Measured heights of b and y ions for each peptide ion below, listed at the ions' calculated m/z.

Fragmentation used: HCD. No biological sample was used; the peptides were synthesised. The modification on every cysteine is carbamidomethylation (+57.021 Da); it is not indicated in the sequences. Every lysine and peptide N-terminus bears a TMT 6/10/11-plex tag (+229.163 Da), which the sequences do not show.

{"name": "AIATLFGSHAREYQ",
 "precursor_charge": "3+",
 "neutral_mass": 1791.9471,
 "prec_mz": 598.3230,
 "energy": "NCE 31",
 "mz": [1207.59,1094.50,990.58,947.43,903.55,890.41,846.53,823.95,803.38,742.41,699.46,677.89,666.32,654.82,604.30,599.84,595.28,586.38,564.32,547.75,485.33,474.22,445.71,414.29,402.19,310.14,301.21,147.08],
 "int": [2,21,9,45,8,13,9,13,22,13,78,5,36,1,6,6,15,100,11,35,28,25,17,12,42,4,6,15],
 "assignment": ["y10","y9","b8","y8","b7","y7","b6","b13^2+","y6","b12^2+","b5","b11^2+","y5","y11^2+","y10^2+","b10^2+","y4","b4","b9^2+","y9^2+","b3","y8^2+","y7^2+","b2","y6^2+","y2","b1","y1"]}

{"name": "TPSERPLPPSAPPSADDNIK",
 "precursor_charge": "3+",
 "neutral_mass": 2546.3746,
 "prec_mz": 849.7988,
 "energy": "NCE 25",
 "mz": [1362.76,1185.63,1109.09,1088.58,1086.56,1010.58,973.00,952.53,915.48,857.97,833.46,822.45,769.41,730.41,718.43,681.88,646.36,644.35,628.84,603.40,593.32,554.32,505.80,376.28,331.22],
 "int": [31,31,89,12,18,11,81,11,53,9,9,12,27,14,33,53,8,7,5,47,100,7,13,18,43],
 "assignment": ["b11","y9","y19^2+","y8","b19^2+","b7","b17^2+","y16^2+","b16^2+","b15^2+","y5","b14^2+","y13^2+","b12^2+","y4","b11^2+","b10^2+","b4","y10^2+","y3","y9^2+","b8^2+","b7^2+","y1","b1"]}

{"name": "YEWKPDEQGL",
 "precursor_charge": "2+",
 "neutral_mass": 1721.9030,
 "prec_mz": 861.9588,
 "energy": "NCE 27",
 "mz": [1330.68,1277.69,1201.64,1065.61,1015.56,796.41,767.90,708.36,703.87,658.30,639.35,522.28,446.22,393.23,317.18],
 "int": [3,1,5,8,3,14,29,5,22,13,100,15,1,9,1],
 "assignment": ["y9","b6","y8","b4","y7","b9^2+","b8^2+","b3","b7^2+","y6","b6^2+","b2","y4","b1","y3"]}

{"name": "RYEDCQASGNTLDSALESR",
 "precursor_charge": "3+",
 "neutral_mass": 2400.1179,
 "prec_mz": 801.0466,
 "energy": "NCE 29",
 "mz": [1723.76,1608.73,1511.67,1410.63,1320.64,1296.58,1249.60,1239.56,1162.57,1152.53,1114.01,1105.55,1081.49,1070.49,1005.97,991.51,953.43,949.43,913.91,890.46,870.40,812.88,804.87,793.40,777.37,756.34,705.82,678.38,662.35,648.80,620.28,576.77,575.31,541.25,504.28,496.26,477.22,397.21,391.19,386.27,339.69,262.15,193.64,175.12],
 "int": [2,19,3,5,17,7,40,7,35,11,5,18,11,21,5,31,5,12,10,47,51,10,3,23,79,33,50,5,86,14,30,44,13,54,12,2,12,100,8,5,12,50,3,14],
 "assignment": ["y16","y15","b11","b10","y13","b9","y12","b8","y11","b7","b18^2+","y10","b6","b17^2+","b16^2+","y9","b5","b15^2+","b14^2+","y8","b13^2+","b12^2+","y15^2+","b4","y7","b11^2+","b10^2+","b3","y6","b9^2+","b8^2+","b7^2+","y5","b6^2+","y4","y9^2+","b5^2+","b4^2+","y3","b1","b3^2+","y2","b1^2+","y1"]}

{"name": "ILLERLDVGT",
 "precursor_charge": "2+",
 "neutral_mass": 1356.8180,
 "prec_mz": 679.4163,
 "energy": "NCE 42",
 "mz": [1082.68,1015.58,902.49,789.41,698.46,660.37,619.89,591.38,569.42,541.84,484.33,456.34,427.79,343.25,177.09,120.07],
 "int": [9,34,15,8,53,19,6,5,66,100,4,61,26,59,7,9],
 "assignment": ["b7","y9","y8","y7","b4","y6","b9^2+","b8^2+","b3","b7^2+","b6^2+","b2","b5^2+","b1","y2","y1"]}

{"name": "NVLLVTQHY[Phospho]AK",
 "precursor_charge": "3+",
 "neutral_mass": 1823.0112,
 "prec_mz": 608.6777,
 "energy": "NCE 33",
 "mz": [1056.51,997.62,869.57,827.40,768.52,740.91,724.88,690.34,689.36,669.45,634.83,578.29,567.85,556.37,528.76,478.23,447.31,443.28,414.20,376.28,344.21],
 "int": [7,22,20,36,44,3,9,67,37,58,5,12,25,32,48,6,66,14,100,30,7],
 "assignment": ["y6","b7","b6","y4","b5","y10^2+","b10^2+","y3","b9^2+","b4","y8^2+","y7^2+","b8^2+","b3","y6^2+","y5^2+","y2","b2","y4^2+","y1","b1"]}

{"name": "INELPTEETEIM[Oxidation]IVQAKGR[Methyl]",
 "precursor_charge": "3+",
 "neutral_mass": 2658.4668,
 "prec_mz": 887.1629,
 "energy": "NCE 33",
 "mz": [1385.70,1256.66,1161.70,1159.12,1155.61,1026.57,1014.66,981.03,901.58,897.52,817.46,802.51,796.48,752.94,702.42,699.42,674.45,637.89,603.41,586.34,581.35,507.83,457.30,451.29,401.76,343.25,337.73,302.21,246.16,189.13],
 "int": [13,5,5,3,11,11,14,18,24,11,6,21,2,5,3,100,11,9,6,48,4,11,11,9,5,33,4,3,9,10],
 "assignment": ["b10","b9","y8","y18^2+","b8","b7","y7","y15^2+","y6","b6","y12^2+","y5","b5","y11^2+","y10^2+","b4","y4","y9^2+","y3","b3","y8^2+","y7^2+","b2","y6^2+","y5^2+","b1","y4^2+","y3^2+","y2","y1"]}

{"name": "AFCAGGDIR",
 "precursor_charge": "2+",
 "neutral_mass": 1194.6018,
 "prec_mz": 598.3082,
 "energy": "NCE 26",
 "mz": [1021.50,908.41,895.41,793.39,748.34,736.36,679.34,608.31,448.28,301.21,288.20,175.12],
 "int": [3,82,3,1,1,1,2,2,2,4,100,5],
 "assignment": ["b8","b7","y8","b6","y7","b5","b4","b3","b2","b1","y2","y1"]}

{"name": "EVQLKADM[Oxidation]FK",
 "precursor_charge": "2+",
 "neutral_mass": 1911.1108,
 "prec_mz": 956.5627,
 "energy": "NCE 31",
 "mz": [1553.91,1536.85,1454.84,1389.78,1326.79,1242.75,1213.70,1127.72,1056.68,856.44,785.41,777.46,768.93,727.93,699.42,695.39,670.38,663.90,621.88,586.34,564.36,528.84,523.34,458.28,376.28,359.21],
 "int": [6,5,9,5,8,100,10,20,33,15,14,23,6,5,20,3,42,7,41,29,4,4,13,25,28,32],
 "assignment": ["y9","b9","y8","b8","y7","b7","y6","b6","b5","y5","y4","y9^2+","b9^2+","y8^2+","b4","b8^2+","y3","y7^2+","b7^2+","b3","b6^2+","b5^2+","y2","b2","y1","b1"]}

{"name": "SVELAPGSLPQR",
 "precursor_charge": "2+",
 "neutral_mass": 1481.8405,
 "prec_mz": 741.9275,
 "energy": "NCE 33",
 "mz": [1308.74,1166.65,1083.62,1067.58,970.54,938.54,883.51,825.46,754.42,729.43,658.40,657.37,600.35,545.31,513.31,416.27,400.23,377.71,317.20,303.18,175.12],
 "int": [3,12,15,17,13,24,3,27,72,100,51,5,3,63,6,32,26,1,46,1,37],
 "assignment": ["b11","y11","b9","y10","b8","y9","b7","y8","y7","b5","b4","y6","y5","b3","y4","b2","y3","y7^2+","b1","y2","y1"]}

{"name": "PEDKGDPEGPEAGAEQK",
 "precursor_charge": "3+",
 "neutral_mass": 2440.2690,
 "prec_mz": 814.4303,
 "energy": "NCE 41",
 "mz": [1341.68,1115.59,1100.60,1058.57,961.52,840.93,832.47,805.41,761.44,740.89,704.41,692.36,663.85,633.38,571.29,550.80,504.33,493.29,464.78,456.27,376.28],
 "int": [9,8,10,4,3,2,13,5,17,2,5,4,7,10,27,100,17,4,3,7,20],
 "assignment": ["y11","y9","b6","y8","y7","b12^2+","y6","b11^2+","y5","b10^2+","y4","b9^2+","b8^2+","y3","b3","b6^2+","y2","b5^2+","b4^2+","b2","y1"]}

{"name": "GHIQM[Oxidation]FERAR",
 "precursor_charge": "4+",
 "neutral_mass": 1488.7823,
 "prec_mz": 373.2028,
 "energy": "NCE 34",
 "mz": [678.37,537.33,533.78,477.23,424.25,413.21,406.72,401.87,339.69,333.20,287.19,269.17,266.15,246.16,212.63,201.63,175.12],
 "int": [1,9,3,8,100,6,5,1,12,17,23,3,2,7,25,9,10],
 "assignment": ["y5","b3","y8^2+","y7^2+","b2","y6^2+","b5^2+","y9^3+","y5^2+","b4^2+","b1","b3^2+","y4^2+","y2","b2^2+","y3^2+","y1"]}